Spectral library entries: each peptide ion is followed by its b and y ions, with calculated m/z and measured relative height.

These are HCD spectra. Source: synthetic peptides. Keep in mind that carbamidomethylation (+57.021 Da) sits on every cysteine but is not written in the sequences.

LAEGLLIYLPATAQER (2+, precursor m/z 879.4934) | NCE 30
175.119 3 y1
185.128 7 b2
314.171 3 b3
371.193 17 b4
484.277 29 b5
503.257 2 y4
597.361 34 b6
604.305 2 y5
675.342 2 y6
710.445 11 b7
772.395 100 y7
873.508 11 b8
885.479 40 y8
986.592 3 b9
1048.542 99 y9
1161.626 58 y10
1274.710 34 y11
1387.794 2 y12
1444.816 3 y13

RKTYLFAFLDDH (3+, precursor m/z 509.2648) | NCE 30
156.077 55 y1
250.111 2 y4 2+
271.104 50 y2
275.161 4 b4 2+
323.645 19 y5 2+
331.703 14 b5 2+
359.164 2 y6 2+
386.131 57 y3
386.251 5 b3
405.237 13 b6 2+
432.698 5 y7 2+
440.756 12 b7 2+
499.215 80 y4
514.290 6 b8 2+
549.314 17 b4
646.283 100 y5
662.398 40 b5
685.859 3 b11 2+
717.320 86 y6
809.467 20 b6
864.389 37 y7
880.504 22 b7
1027.572 2 b8

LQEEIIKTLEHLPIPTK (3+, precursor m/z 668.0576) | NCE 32
147.113 18 y1
242.150 62 b2
248.160 9 y2
345.213 100 y3
371.193 10 b3
403.250 9 y7 2+
458.297 3 y4
500.235 10 b4
524.313 2 y9 2+
555.350 53 y5
574.837 5 y10 2+
613.319 6 b5
638.885 12 y11 2+
667.869 27 b11 2+
695.427 20 y12 2+
724.411 9 b12 2+
726.403 2 b6
751.969 14 y13 2+
772.938 5 b13 2+
805.493 11 y7
816.490 23 y14 2+
829.480 6 b14 2+
854.498 1 b7
881.011 93 y15 2+
934.536 10 y8
945.041 10 y16 2+
955.546 1 b8
1047.620 6 y9
1148.667 12 y10
1197.672 6 b10
1276.762 8 y11
1389.846 2 y12

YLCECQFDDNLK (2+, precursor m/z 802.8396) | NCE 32
147.113 29 y1
260.197 19 y2
277.155 67 b2
374.240 43 y3
437.185 44 b3
489.267 53 y4
520.229 7 y8 2+
566.228 9 b4
604.294 65 y5
664.766 21 y10 2+
721.308 3 y11 2+
726.259 5 b5
751.362 88 y6
854.317 3 b6
879.421 38 y7
1039.451 98 y8
1116.412 1 b8
1168.494 69 y9
1328.525 100 y10
1441.609 7 y11

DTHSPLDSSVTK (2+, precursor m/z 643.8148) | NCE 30
147.113 13 y1
248.160 30 y2
347.229 4 y3
354.141 42 b3
434.261 4 y4
441.173 48 b4
521.293 23 y5
535.777 52 y10 2+
570.762 2 b11 2+
586.301 19 y11 2+
636.320 5 y6
651.310 4 b6
749.404 2 y7
766.337 7 b7
846.457 100 y8
853.369 2 b8
933.489 65 y9
940.401 5 b9
1039.469 5 b10
1070.548 4 y10
1140.517 3 b11

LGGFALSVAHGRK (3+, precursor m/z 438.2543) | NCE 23
171.113 17 b2
228.134 5 b3
360.235 2 y3
375.203 1 b4
377.720 4 y7 2+
434.262 9 y8 2+
446.240 2 b5
469.780 22 y9 2+
497.294 3 y4
543.314 7 y10 2+
568.331 3 y5
571.825 49 y11 2+
600.336 100 y12 2+
667.400 1 y6
754.432 2 y7